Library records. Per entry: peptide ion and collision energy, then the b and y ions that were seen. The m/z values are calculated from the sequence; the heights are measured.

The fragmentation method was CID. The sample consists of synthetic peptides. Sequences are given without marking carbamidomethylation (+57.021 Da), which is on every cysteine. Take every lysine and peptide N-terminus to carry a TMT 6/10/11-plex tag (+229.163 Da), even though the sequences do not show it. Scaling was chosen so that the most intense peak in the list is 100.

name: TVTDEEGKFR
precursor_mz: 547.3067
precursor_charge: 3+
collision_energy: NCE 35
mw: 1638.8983
msms:
- mz: 175.119
  intensity: 1
  label: "y1"
- mz: 331.218
  intensity: 2
  label: "b1"
- mz: 368.737
  intensity: 22
  label: "y4²⁺"
- mz: 430.286
  intensity: 3
  label: "b2"
- mz: 433.258
  intensity: 16
  label: "y5²⁺"
- mz: 497.780
  intensity: 100
  label: "y6²⁺"
- mz: 531.334
  intensity: 3
  label: "b3"
- mz: 555.293
  intensity: 1
  label: "y7²⁺"
- mz: 605.817
  intensity: 1
  label: "y8²⁺"
- mz: 646.361
  intensity: 48
  label: "b4"
- mz: 655.351
  intensity: 5
  label: "y9²⁺"
- mz: 659.866
  intensity: 10
  label: "b8²⁺"
- mz: 733.401
  intensity: 9
  label: "b9²⁺"
- mz: 736.467
  intensity: 1
  label: "y4"
- mz: 775.404
  intensity: 10
  label: "b5"
- mz: 904.446
  intensity: 5
  label: "b6"

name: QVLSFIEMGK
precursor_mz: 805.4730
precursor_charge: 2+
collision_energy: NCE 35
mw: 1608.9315
msms:
- mz: 358.229
  intensity: 79
  label: "b1"
- mz: 376.276
  intensity: 16
  label: "y1"
- mz: 433.297
  intensity: 41
  label: "y2"
- mz: 457.297
  intensity: 81
  label: "b2"
- mz: 564.338
  intensity: 80
  label: "y3"
- mz: 570.381
  intensity: 70
  label: "b3"
- mz: 577.328
  intensity: 1
  label: "y8²⁺"
- mz: 657.413
  intensity: 55
  label: "b4"
- mz: 693.380
  intensity: 69
  label: "y4"
- mz: 917.566
  intensity: 43
  label: "b6"
- mz: 953.533
  intensity: 50
  label: "y6"
- mz: 1040.565
  intensity: 100
  label: "y7"
- mz: 1046.608
  intensity: 59
  label: "b7"
- mz: 1153.649
  intensity: 82
  label: "y8"
- mz: 1177.649
  intensity: 22
  label: "b8"
- mz: 1234.670
  intensity: 11
  label: "b9"
- mz: 1252.717
  intensity: 59
  label: "y9"

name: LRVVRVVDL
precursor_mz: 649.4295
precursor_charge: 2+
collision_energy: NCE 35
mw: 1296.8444
msms:
- mz: 427.300
  intensity: 3
  label: "b5²⁺"
- mz: 476.835
  intensity: 1
  label: "b6²⁺"
- mz: 526.369
  intensity: 3
  label: "b7²⁺"
- mz: 583.882
  intensity: 100
  label: "b8²⁺"

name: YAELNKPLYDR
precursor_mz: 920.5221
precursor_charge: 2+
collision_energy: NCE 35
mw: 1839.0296
msms:
- mz: 393.234
  intensity: 12
  label: "b1"
- mz: 464.271
  intensity: 9
  label: "b2"
- mz: 510.806
  intensity: 2
  label: "y6²⁺"
- mz: 567.827
  intensity: 3
  label: "y7²⁺"
- mz: 589.353
  intensity: 8
  label: "b6²⁺"
- mz: 593.313
  intensity: 25
  label: "b3"
- mz: 624.369
  intensity: 11
  label: "y8²⁺"
- mz: 637.879
  intensity: 1
  label: "b7²⁺"
- mz: 663.346
  intensity: 34
  label: "y5"
- mz: 694.421
  intensity: 1
  label: "b8²⁺"
- mz: 706.397
  intensity: 11
  label: "b4"
- mz: 724.409
  intensity: 7
  label: "y10²⁺"
- mz: 775.953
  intensity: 5
  label: "b9²⁺"
- mz: 820.440
  intensity: 12
  label: "b5"
- mz: 833.466
  intensity: 100
  label: "b10²⁺"
- mz: 1020.604
  intensity: 10
  label: "y6"
- mz: 1134.647
  intensity: 10
  label: "y7"
- mz: 1177.698
  intensity: 35
  label: "b6"
- mz: 1247.731
  intensity: 25
  label: "y8"
- mz: 1376.774
  intensity: 8
  label: "y9"
- mz: 1387.835
  intensity: 4
  label: "b8"
- mz: 1447.811
  intensity: 16
  label: "y10"
- mz: 1550.898
  intensity: 3
  label: "b9"
- mz: 1665.925
  intensity: 83
  label: "b10"

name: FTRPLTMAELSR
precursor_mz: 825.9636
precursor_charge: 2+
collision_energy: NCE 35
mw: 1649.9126
msms:
- mz: 262.151
  intensity: 1
  label: "y2"
- mz: 375.235
  intensity: 41
  label: "y3"
- mz: 377.239
  intensity: 20
  label: "b1"
- mz: 473.290
  intensity: 1
  label: "b6²⁺"
- mz: 478.286
  intensity: 12
  label: "b2"
- mz: 504.278
  intensity: 3
  label: "y4"
- mz: 538.810
  intensity: 7
  label: "b7²⁺"
- mz: 574.328
  intensity: 16
  label: "b8²⁺"
- mz: 575.315
  intensity: 9
  label: "y5"
- mz: 587.324
  intensity: 1
  label: "y10²⁺"
- mz: 634.387
  intensity: 32
  label: "b3"
- mz: 637.848
  intensity: 9
  label: "y11²⁺"
- mz: 638.850
  intensity: 41
  label: "b9²⁺"
- mz: 695.392
  intensity: 22
  label: "b10²⁺"
- mz: 706.355
  intensity: 6
  label: "y6"
- mz: 731.440
  intensity: 9
  label: "b4"
- mz: 738.908
  intensity: 36
  label: "b11²⁺"
- mz: 807.403
  intensity: 13
  label: "y7"
- mz: 844.524
  intensity: 3
  label: "b5"
- mz: 920.487
  intensity: 3
  label: "y8"
- mz: 945.572
  intensity: 3
  label: "b6"
- mz: 1017.540
  intensity: 100
  label: "y9"
- mz: 1076.612
  intensity: 4
  label: "b7"
- mz: 1147.650
  intensity: 9
  label: "b8"
- mz: 1276.692
  intensity: 54
  label: "b9"
- mz: 1389.776
  intensity: 9
  label: "b10"
- mz: 1476.808
  intensity: 29
  label: "b11"

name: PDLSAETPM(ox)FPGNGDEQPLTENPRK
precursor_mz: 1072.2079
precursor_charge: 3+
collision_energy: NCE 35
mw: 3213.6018
msms:
- mz: 372.240
  intensity: 5
  label: "y4²⁺"
- mz: 376.276
  intensity: 16
  label: "y1"
- mz: 442.250
  intensity: 26
  label: "b2"
- mz: 555.334
  intensity: 5
  label: "b3"
- mz: 592.353
  intensity: 26
  label: "y8²⁺"
- mz: 629.430
  intensity: 11
  label: "y3"
- mz: 642.366
  intensity: 5
  label: "b4"
- mz: 656.383
  intensity: 11
  label: "y9²⁺"
- mz: 713.403
  intensity: 11
  label: "b5"
- mz: 720.904
  intensity: 63
  label: "y10²⁺"
- mz: 743.473
  intensity: 11
  label: "y4"
- mz: 806.928
  intensity: 5
  label: "y12²⁺"
- mz: 842.446
  intensity: 32
  label: "b6"
- mz: 863.950
  intensity: 5
  label: "y13²⁺"
- mz: 872.515
  intensity: 5
  label: "y5"
- mz: 892.460
  intensity: 11
  label: "y14²⁺"
- mz: 940.987
  intensity: 68
  label: "y15²⁺"
- mz: 943.493
  intensity: 42
  label: "b7"
- mz: 973.563
  intensity: 16
  label: "y6"
- mz: 1014.521
  intensity: 32
  label: "y16²⁺"
- mz: 1040.546
  intensity: 100
  label: "b8"
- mz: 1136.565
  intensity: 37
  label: "y18²⁺"
- mz: 1183.700
  intensity: 32
  label: "y8"
- mz: 1187.582
  intensity: 32
  label: "b9"
- mz: 1330.645
  intensity: 16
  label: "y22²⁺"
- mz: 1334.650
  intensity: 21
  label: "b10"
- mz: 1387.187
  intensity: 47
  label: "y23²⁺"
- mz: 1420.174
  intensity: 11
  label: "b24²⁺"
- mz: 1440.801
  intensity: 5
  label: "y10"
- mz: 1488.724
  intensity: 5
  label: "b12"
- mz: 1612.849
  intensity: 5
  label: "y12"
- mz: 1774.816
  intensity: 16
  label: "b15"
- mz: 1880.966
  intensity: 11
  label: "y15"

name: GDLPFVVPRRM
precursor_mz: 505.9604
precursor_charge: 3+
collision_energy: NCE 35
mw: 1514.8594
msms:
- mz: 402.219
  intensity: 13
  label: "b2"
- mz: 462.261
  intensity: 100
  label: "y3"
- mz: 515.303
  intensity: 8
  label: "b3"
- mz: 557.831
  intensity: 29
  label: "y9²⁺"
- mz: 559.313
  intensity: 6
  label: "y4"
- mz: 605.861
  intensity: 2
  label: "b9²⁺"
- mz: 615.345
  intensity: 3
  label: "y10²⁺"
- mz: 759.424
  intensity: 9
  label: "b5"
- mz: 858.492
  intensity: 4
  label: "b6"